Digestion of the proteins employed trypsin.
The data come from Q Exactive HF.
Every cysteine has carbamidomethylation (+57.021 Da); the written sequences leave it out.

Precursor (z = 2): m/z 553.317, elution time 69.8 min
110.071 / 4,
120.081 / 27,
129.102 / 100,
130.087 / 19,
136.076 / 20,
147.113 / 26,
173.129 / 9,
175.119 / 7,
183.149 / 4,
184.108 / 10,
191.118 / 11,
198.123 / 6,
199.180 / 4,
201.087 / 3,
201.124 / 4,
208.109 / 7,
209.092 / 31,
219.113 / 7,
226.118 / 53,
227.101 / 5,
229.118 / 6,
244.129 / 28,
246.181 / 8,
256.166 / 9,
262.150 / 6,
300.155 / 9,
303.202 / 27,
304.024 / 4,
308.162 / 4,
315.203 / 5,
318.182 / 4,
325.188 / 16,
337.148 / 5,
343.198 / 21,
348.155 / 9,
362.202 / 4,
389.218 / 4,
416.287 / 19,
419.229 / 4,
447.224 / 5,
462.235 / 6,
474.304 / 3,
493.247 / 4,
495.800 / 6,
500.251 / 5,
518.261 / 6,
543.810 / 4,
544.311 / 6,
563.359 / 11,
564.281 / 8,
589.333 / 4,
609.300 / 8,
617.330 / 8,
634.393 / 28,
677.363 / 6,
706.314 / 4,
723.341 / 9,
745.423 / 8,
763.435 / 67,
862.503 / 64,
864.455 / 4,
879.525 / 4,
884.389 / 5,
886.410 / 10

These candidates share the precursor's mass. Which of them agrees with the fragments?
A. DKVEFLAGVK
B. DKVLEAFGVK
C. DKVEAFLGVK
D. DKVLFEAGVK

C, namely DKVEAFLGVK. Ion matches (b and y): 9 for A, 8 for B, 11 for C and 8 for D.

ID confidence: confident
Ions assigned: y1-H2O (129.102), y7 (763.435), y8 (862.503), b2-H2O (226.118), b2 (244.129), y6 (634.393), Imm-F (120.081), y3 (303.202), y1 (147.113), b3 (343.198), y4 (416.287), y1-NH3 (130.087), b3-H2O (325.188), y5 (563.359), int. AF-CO (191.118), int. VEA (300.155), int. EAF (348.155), y2 (246.181), y7-H2O (745.423), int. AF (219.113), y9 2+ (495.800), prec-H2O 2+ (544.311), int. VE (229.118), b2-NH3 (227.101), int. VEAF (447.224), a3 (315.203), int. FLG (318.182), int. AFLG (389.218), int. VE-CO (201.124), int. EA (201.087)